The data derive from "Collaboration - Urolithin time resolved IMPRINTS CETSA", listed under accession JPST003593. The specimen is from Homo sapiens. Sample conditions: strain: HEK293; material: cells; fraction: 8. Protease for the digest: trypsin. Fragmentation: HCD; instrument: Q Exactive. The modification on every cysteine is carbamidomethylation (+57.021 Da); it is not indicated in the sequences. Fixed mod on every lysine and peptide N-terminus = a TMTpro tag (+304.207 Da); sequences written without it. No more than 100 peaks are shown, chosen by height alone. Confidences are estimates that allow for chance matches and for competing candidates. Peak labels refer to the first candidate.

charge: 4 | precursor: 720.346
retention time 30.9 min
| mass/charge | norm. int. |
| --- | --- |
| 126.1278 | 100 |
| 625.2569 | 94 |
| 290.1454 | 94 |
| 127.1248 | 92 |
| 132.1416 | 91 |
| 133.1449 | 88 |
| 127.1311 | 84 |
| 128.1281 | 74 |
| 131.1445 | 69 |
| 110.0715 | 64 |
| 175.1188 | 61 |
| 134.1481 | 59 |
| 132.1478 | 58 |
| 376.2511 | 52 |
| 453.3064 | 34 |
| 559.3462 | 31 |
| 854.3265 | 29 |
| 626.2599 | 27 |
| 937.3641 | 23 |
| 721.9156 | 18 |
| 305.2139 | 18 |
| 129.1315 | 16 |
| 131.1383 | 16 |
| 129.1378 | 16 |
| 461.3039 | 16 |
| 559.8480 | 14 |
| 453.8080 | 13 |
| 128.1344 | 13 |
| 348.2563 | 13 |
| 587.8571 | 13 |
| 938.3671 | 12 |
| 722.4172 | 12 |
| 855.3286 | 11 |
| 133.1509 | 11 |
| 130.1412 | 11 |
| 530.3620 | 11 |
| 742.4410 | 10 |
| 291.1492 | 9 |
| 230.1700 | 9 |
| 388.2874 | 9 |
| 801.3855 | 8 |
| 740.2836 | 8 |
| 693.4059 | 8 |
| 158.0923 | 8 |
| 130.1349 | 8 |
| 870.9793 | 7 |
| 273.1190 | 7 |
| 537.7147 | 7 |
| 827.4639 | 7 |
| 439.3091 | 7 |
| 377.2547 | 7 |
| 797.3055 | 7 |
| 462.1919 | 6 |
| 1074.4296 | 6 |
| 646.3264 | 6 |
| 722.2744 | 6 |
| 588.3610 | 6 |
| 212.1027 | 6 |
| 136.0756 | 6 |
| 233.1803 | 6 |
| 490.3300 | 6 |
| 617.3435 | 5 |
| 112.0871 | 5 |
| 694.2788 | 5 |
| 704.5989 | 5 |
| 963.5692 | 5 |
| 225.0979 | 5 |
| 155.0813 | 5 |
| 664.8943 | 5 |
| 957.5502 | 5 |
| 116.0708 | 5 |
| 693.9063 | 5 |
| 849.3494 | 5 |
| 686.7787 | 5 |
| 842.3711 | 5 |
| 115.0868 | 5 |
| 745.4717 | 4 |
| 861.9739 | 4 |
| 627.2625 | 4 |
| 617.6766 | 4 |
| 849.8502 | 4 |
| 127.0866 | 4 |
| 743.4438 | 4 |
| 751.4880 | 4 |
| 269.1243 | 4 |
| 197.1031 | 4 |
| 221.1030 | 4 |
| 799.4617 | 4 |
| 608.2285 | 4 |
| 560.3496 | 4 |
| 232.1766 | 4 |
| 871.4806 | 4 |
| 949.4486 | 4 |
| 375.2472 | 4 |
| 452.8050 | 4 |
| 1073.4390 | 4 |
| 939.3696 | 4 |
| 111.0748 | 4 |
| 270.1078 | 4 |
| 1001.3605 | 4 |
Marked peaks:
175.12 y1 +R
290.15 y2 +D
462.19 y4 +GD
625.26 y5 +Y
740.28 y6 +N[+0.9840]
797.31 y7 +G
854.33 y8 +G
1001.36 y9 +M[+15.9949]
376.25 b1 +A
453.31 b3²⁺ +PK
559.35 b5²⁺ +PD
587.86 b6²⁺ +G
664.89 b8²⁺ +PG
693.41 b9²⁺ +G
827.46 b13²⁺
870.98 b14²⁺ +S
158.09 y1-NH3
273.12 y2-NH3
608.23 y5-NH3
722.27 y6-H2O
937.36 y9-CH4SO
1074.43 y10-CH4SO
861.97 b14-H2O²⁺
348.26 a1
127.09 internal GP-CO
155.08 internal GP
197.10 internal SH-CO
212.10 internal GPG
225.10 internal SH
269.12 internal GPGG
270.11 internal PDG
530.36 internal PK
742.44 internal PKPD
799.46 internal PKPDG
110.07 imm. H
112.09 imm. R-NH3
136.08 imm. Y
305.21 intact tag
126.13 reporter
127.12 reporter
127.13 reporter
128.13 reporter
128.13 reporter
129.13 reporter
129.14 reporter
130.13 reporter
130.14 reporter
131.14 reporter
131.14 reporter
132.14 reporter
132.15 reporter
133.14 reporter
133.15 reporter
134.15 reporter
111.07 imm. H 13C
291.15 y2 13C
377.25 b1 13C
453.81 b3²⁺ 13C
559.85 b5²⁺ 13C
560.35 b5²⁺ 13C2
588.36 b6²⁺ 13C
626.26 y5 13C
627.26 y5 13C2
693.91 b9²⁺ 13C
743.44 internal PKPD 13C
855.33 y8 13C
871.48 b14²⁺ 13C
938.37 y9-CH4SO 13C
939.37 y9-CH4SO 13C2
Candidate: APKPDGPGGGPGGSHM[+15.9949]GGN[+0.9840]YGDDR
Reliability: confident
Modifications: oxidation on M16 and deamidation on N19; Theoretical neutral mass: 2877.3597 Da; Explained intensity: 89%; Precursor neutral mass: 2877.355 Da